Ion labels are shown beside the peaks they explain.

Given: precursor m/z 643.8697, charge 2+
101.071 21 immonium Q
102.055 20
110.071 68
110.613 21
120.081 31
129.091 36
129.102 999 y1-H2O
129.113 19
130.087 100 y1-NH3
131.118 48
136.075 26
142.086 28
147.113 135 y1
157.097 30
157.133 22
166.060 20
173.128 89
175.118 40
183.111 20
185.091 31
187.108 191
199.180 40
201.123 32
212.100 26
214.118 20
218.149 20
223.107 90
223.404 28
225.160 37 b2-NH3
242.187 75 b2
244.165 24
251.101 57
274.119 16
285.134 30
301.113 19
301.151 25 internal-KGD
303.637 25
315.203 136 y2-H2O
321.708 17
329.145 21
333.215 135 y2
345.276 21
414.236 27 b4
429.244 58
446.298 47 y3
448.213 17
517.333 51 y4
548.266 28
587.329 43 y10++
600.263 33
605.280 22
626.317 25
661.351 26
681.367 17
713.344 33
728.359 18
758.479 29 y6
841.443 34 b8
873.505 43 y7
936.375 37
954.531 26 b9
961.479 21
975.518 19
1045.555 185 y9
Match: LKGDDLQAIK[Carboxymethyl]K
Est. probability: 0.75
Neutral mass: 1285.725 Da

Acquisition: The study covers Caenorhabditis elegans and Homo sapiens. Proteins were cut into peptides with trypsin. The fragmentation method was HCD, and the measurements were made on Q Exactive HF.